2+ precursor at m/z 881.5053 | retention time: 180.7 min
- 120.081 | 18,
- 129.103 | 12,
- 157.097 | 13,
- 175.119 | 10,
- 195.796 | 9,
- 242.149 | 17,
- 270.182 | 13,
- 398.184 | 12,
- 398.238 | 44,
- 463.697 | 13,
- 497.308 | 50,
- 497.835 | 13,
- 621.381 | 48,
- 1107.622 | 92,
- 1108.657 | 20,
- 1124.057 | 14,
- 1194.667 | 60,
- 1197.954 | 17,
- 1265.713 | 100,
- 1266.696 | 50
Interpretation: (carb)-LLQVASPFLEPHLVR (near certain, 99%)
Mods: carbamylation on the N-terminus | Elemental formula: C82H132N22O21 | Cleavages seen: 8 of 14 | From protein: Nuclear pore complex protein Nup155 (NUP155, O75694) | Organism: Homo sapiens | Order not fixed by the main ion series: P7-E10, P11-V14
Assigned peaks:
- 120.081 | 18 "Imm-F",
- 129.103 | 12 "a1",
- 157.097 | 13 "b1",
- 175.119 | 10 "y1",
- 195.796 | 9 "?",
- 242.149 | 17 "internal-LQ",
- 270.182 | 13 "b2",
- 398.184 | 12 "?",
- 398.238 | 44 "b3",
- 463.697 | 13 "?",
- 497.308 | 50 "b4",
- 497.835 | 13 "?",
- 621.381 | 48 "y5",
- 1107.622 | 92 "y9",
- 1108.657 | 20 "?",
- 1124.057 | 14 "?",
- 1194.667 | 60 "y10",
- 1197.954 | 17 "?",
- 1265.713 | 100 "y11",
- 1266.696 | 50 "?"

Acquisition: The origin of the sample is Homo sapiens. Sample details: run type: fraction series; strain: HEK293; material: cells; dose: 250 µg peptide; fraction: 03. The protease used was trypsin. Fragmentation by HCD.